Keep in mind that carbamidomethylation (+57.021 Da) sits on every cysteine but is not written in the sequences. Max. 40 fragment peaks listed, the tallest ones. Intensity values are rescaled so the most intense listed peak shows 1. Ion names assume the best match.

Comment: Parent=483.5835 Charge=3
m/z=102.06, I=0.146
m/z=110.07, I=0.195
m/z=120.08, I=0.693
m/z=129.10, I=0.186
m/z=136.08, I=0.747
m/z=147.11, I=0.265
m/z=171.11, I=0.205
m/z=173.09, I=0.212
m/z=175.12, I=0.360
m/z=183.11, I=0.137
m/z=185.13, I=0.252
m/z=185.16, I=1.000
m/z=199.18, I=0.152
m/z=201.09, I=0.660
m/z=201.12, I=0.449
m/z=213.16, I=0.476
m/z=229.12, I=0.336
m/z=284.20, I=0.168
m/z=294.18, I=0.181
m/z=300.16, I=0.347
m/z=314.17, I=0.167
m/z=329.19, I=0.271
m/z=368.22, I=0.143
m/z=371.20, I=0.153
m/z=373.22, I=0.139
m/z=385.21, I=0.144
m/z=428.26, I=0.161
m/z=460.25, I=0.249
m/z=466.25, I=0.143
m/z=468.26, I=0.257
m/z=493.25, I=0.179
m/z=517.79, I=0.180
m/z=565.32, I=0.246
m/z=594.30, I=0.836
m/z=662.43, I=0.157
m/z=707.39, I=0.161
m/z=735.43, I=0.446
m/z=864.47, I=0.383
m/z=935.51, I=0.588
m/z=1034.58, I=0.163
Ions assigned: 175.12 (y1 +R) | 493.25 (y3 +W[Trp->Kynurenin]Q) | 594.30 (y4 +T) | 707.39 (y5 +I) | 229.12 (b2 +LD) | 201.12 (a2)
Peptide call: LDIDPSTITW[Trp->Kynurenin]QR
Probability: 0.40
Runners-up: something else (confidence 0.60)
Observed mass: 1447.729 Da

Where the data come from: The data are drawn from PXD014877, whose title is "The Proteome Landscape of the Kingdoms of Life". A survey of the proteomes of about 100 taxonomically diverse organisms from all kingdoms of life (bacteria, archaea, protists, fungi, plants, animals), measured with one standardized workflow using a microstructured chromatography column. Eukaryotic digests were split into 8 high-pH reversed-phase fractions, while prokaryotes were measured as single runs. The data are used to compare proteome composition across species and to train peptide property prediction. Recorded for this sample: organism: Gallus gallus; fraction: high-pH fraction 7. The digesting enzyme was trypsin. The instrument in this experiment was Q Exactive; ions were fragmented by HCD.